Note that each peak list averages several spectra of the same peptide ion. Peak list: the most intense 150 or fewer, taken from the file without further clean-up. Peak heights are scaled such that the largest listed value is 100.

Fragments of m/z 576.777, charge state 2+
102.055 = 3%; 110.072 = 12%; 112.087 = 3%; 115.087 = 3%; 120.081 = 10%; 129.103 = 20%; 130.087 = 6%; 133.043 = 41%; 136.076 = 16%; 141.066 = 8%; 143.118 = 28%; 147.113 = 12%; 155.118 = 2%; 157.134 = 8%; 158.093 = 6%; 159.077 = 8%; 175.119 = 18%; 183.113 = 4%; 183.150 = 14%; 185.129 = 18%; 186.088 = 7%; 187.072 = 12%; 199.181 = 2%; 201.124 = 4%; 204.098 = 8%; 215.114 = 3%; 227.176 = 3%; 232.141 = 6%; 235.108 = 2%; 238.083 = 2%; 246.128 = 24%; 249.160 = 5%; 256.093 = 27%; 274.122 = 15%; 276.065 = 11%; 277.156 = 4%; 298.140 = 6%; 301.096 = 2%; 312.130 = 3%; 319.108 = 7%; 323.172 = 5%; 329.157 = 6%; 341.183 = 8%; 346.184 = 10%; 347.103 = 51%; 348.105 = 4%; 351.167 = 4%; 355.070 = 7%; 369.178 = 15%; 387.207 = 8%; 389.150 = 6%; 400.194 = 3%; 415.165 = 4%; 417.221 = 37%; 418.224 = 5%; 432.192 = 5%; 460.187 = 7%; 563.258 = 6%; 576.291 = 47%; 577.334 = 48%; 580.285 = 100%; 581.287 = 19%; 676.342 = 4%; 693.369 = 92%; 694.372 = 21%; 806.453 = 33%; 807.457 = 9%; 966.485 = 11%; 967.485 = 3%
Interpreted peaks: 112.087 is imm. R-NH3, 133.043 is imm. C(cam), 136.076 is imm. Y, 158.093 is y_1-NH3, 159.077 is a_2, 175.119 is y_1, 186.088 is internal AN, 187.072 is b_2, 199.181 is internal LL-CO, 215.114 is y_2-NH3, 227.176 is internal LL, 232.141 is y_2, 235.108 is internal YA, 246.128 is internal C[Carbamidomethyl]L-CO, 249.160 is internal LY-CO, 274.122 is internal C[Carbamidomethyl]L, 276.065 is internal DC[Carbamidomethyl], 277.156 is internal LY, 319.108 is a_3, 329.157 is y_3-NH3, 346.184 is y_3, 347.103 is b_3, 348.105 is b_3 iso1, 387.207 is internal C[Carbamidomethyl]LL, 389.150 is internal DC[Carbamidomethyl]L, 400.194 is y_4-NH3, 417.221 is y_4, 418.224 is y_4 iso1, 432.192 is a_4, 460.187 is b_4, 563.258 is y_5-NH3, 580.285 is y_5, 581.287 is y_5 iso1, 676.342 is y_6-NH3, 693.369 is y_6, 694.372 is y_6 iso1, 806.453 is y_7, 807.457 is y_7 iso1, 966.485 is y_8, 967.485 is y_8 iso1
Interpretation: ADC[Carbamidomethyl]LLYANGR (very strong)
Chemical formula: C48H77N15O16S; Theoretical neutral mass: 1151.5393 Da; Source protein: Soluble pyridine nucleotide transhydrogenase (sthA, P27306); Position in protein: 262-271; Species: Escherichia coli

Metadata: Taxonomy: Escherichia coli. Tandem mass spectra were obtained by HCD.